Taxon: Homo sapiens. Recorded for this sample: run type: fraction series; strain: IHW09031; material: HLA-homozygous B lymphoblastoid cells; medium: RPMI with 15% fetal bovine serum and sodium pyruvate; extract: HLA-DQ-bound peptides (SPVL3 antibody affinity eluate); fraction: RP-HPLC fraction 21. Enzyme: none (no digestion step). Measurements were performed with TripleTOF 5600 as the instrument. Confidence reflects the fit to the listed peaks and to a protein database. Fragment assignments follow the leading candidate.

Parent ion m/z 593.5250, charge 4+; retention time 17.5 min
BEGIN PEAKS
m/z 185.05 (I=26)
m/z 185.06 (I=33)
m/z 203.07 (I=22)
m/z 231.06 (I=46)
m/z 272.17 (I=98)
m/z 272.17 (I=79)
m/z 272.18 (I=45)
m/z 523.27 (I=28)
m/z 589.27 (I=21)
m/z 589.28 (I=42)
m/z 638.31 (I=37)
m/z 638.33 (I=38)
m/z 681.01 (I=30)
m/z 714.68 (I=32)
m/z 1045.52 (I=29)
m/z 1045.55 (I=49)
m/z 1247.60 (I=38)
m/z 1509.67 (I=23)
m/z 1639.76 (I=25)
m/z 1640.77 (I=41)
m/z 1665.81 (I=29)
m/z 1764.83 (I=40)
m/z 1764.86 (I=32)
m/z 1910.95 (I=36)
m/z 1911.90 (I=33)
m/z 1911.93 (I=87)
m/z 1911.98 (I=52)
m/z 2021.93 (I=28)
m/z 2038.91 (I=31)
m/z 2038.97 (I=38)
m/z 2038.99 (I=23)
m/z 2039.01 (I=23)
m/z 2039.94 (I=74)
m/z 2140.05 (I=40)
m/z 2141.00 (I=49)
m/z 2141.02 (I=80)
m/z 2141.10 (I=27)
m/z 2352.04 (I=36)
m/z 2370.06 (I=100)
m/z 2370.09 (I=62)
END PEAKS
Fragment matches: {"y2": 272.17, "y9": 1045.52, "y9^2+": 523.27, "y11": 1247.60, "y13": 1509.67, "y14": 1665.81, "y15": 1764.86, "y16": 1911.90, "y17": 2039.94, "y18": 2141.02, "b2": 231.06, "y17-18": 2021.93, "a2": 203.07, "parent-17^4+": 589.27}
Putative peptide: DDTQFVRFDSDAASQRMEPR 0.90
Modifications: none
Molecular formula: C98H151N31O36S
Calculated mass: 2370.0659 Da
Precursor error: +2.1 ppm
Cleavages seen: 9 of 19
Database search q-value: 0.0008
Observed mass: 2370.071 Da
Order taken from the database: F8-D9, S10-D11, A12-E18, P19-R20